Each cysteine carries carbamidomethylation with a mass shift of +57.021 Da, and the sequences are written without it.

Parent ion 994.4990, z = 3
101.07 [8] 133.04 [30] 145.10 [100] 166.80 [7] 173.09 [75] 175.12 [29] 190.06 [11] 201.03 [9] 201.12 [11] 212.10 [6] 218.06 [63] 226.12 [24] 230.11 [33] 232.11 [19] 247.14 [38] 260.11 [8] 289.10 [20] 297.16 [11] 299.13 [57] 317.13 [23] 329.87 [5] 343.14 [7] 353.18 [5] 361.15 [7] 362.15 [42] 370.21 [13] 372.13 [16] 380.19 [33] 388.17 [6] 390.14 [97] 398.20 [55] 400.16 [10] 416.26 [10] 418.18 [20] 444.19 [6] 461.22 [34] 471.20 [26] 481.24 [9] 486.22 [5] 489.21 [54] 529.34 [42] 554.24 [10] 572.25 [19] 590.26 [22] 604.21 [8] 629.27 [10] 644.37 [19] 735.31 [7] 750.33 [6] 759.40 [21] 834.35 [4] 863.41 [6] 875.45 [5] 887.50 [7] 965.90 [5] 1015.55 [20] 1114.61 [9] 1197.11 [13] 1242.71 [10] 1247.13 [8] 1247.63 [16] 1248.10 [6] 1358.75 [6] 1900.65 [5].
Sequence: TAGCVTGGEEIYLLCDKVQKDDIQIR
Confidence: 99%
Explained intensity: 72%
Observed mass: 2980.475 Da
Order not fixed by the main ion series: T1-A2, G7-D16, Q24-I25
Explained peaks:
ion	m/z
immonium Q	101.07
immonium C(cam)	133.04
a(2)	145.10
b(2)	173.09
y(1)	175.12
int GC-CO	190.06
int VT	201.12
b(3)-H2O	212.10
int GC	218.06
b(3)	230.11
int CV-CO	232.11
int CV	260.11
int AGC	289.10
int GCV	317.13
int CVT-H2O	343.14
int CVT	361.15
a(4)	362.15
b(4)-H2O	372.13
int AGCV	388.17
b(4)	390.14
y(3)	416.26
int GCVT	418.18
a(5)	461.22
b(5)-H2O	471.20
b(5)	489.21
y(4)	529.34
b(6)-H2O	572.25
b(6)	590.26
b(7)-H2O	629.27
y(5)	644.37
y(6)	759.40
y(7)	887.50
y(8)	1015.55
y(9)	1114.61
y(10)	1242.71
y(21)++	1247.13
y(21)++ isotope	1247.63

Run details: Organism: Homo sapiens. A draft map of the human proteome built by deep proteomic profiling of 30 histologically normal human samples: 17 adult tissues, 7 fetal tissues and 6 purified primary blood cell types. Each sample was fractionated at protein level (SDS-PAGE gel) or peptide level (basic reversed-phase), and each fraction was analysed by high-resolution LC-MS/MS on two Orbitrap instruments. Sample conditions: clinical group: histologically normal; time: adult; material: CD8+ T cells; extract: basic reversed-phase peptide fractionation; method: basic reversed-phase fractionation, LTQ Orbitrap Velos; fraction: 22. The protein sample was treated with trypsin for digestion. For these spectra the fragmentation method was HCD.